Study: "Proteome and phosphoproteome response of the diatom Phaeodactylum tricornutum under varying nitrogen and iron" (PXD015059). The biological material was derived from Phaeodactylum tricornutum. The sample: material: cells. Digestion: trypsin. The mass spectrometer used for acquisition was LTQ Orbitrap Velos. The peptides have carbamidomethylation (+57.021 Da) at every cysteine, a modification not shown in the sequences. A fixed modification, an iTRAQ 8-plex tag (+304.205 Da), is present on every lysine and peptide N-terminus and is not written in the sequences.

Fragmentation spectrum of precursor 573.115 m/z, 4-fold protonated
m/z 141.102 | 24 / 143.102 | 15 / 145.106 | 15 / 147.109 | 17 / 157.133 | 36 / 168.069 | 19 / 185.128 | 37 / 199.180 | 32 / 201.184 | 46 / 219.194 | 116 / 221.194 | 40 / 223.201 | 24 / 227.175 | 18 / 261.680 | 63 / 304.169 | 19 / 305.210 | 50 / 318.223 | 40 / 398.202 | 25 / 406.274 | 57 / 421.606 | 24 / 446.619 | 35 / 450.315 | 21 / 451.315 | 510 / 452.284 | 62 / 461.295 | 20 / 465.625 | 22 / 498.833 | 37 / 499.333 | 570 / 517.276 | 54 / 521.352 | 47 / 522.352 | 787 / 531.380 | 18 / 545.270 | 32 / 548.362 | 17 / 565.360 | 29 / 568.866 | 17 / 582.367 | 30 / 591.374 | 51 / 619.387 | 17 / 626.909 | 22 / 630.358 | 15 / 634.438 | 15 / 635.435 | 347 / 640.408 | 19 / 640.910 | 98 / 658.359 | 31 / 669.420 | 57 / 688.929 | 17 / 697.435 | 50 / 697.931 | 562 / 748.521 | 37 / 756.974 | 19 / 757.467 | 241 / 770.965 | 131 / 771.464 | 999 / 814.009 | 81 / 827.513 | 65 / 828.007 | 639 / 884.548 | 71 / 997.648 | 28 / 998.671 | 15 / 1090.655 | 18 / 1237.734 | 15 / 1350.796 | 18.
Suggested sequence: FLKPSVGGFLLAK (prob. 0.99)
Modified residues: only the fixed ones
Elemental formula: C89[13C]21H181N24[15N]3O24
Bonds covered: 10 of 12
Organism: Phaeodactylum tricornutum
Precursor neutral mass: 2288.431 Da
Fragment assignments: 157.133 is internal LA-28 | 185.128 is internal LA | 199.180 is internal LL-28 | 227.175 is internal LL | 261.680 is y2^2+ | 305.210 is whole tag | 318.223 is y3^2+ | 398.202 is internal PSVGG | 451.315 is y1 | 499.333 is b3^2+ | 522.352 is y2 | 545.270 is internal PSVGGF | 565.360 is b2 | 582.367 is b5-18^2+ | 591.374 is b5^2+ | 635.435 is y3 | 640.910 is b6^2+ | 669.420 is b7^2+ | 688.929 is b8-18^2+ | 697.931 is b8^2+ | 748.521 is y4 | 771.464 is b9^2+ | 828.007 is b10^2+ | 884.548 is b11^2+